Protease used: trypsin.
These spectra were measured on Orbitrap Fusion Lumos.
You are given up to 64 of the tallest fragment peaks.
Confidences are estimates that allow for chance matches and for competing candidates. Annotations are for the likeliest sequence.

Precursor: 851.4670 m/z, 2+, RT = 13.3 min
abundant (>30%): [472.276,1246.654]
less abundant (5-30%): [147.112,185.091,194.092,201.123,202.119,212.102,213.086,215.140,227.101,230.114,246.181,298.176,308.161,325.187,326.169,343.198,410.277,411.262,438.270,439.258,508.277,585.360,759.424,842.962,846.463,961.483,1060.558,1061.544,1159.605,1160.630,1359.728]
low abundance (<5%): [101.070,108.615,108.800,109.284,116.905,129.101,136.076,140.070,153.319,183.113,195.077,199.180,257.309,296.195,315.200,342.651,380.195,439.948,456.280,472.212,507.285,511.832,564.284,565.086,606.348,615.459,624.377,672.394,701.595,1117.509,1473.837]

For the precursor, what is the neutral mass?
Take the m/z, subtract 1.00728, multiply what remains by 2, and you get 1700.919 Da.

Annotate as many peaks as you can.
y1 (147.11), y2 (246.18), y4 (472.28), y5 (585.36), y6 (672.39), y7 (759.42), y8 (846.46), y9 (961.48), y10 (1060.56), y12 (1246.65), y13 (1359.73), b2 (230.11), b3 (343.20), b4 (456.28), y1-18 (129.10), b2-18 (212.10), b2-17 (213.09), b3-18 (325.19), b3-17 (326.17), b4-18 (438.27), b4-17 (439.26), b6-18 (624.38), a1 (101.07), a2 (202.12), a3 (315.20), int(IS-18) (183.11), int(IS) (201.12), int(TL) (215.14), int(PE) (227.10), int(SLP) (298.18)

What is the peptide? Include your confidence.
QTLISVVDSSSLPEVK
Probability: 99%

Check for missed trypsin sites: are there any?
Missed cleavages: none.

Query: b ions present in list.
b2, b3 and b4.

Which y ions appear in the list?
y1, y2, y4, y5, y6, y7, y8, y9, y10, y12 and y13.